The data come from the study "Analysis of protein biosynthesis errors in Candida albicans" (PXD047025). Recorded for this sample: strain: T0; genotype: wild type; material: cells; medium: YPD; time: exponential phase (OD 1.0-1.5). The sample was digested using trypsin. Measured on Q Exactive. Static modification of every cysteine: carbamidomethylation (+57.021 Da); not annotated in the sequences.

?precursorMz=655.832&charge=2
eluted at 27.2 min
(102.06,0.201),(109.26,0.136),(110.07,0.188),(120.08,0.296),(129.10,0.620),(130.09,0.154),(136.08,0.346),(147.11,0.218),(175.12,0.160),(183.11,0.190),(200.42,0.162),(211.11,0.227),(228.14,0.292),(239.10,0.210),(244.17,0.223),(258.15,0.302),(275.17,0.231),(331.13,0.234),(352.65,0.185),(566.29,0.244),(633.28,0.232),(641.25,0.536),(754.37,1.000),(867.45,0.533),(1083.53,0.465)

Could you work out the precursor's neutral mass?
The m/z less the proton mass (1.00728), all multiplied by 2, is 1309.649 Da.

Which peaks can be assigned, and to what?
147.11 -> y1 +K; 275.17 -> y2 +Q; 566.29 -> y4 +YQ; 754.37 -> y6 +ST; 867.45 -> y7 +L; 1083.53 -> y9 +SE; 228.14 -> b2 +IN; 129.10 -> y1-H2O; 130.09 -> y1-NH3; 258.15 -> y2-NH3; 211.11 -> b2-NH3; 331.13 -> int NSE; 102.06 -> immonium E; 136.08 -> immonium Y

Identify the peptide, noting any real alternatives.
INSELSTYQQK - near certain, 99%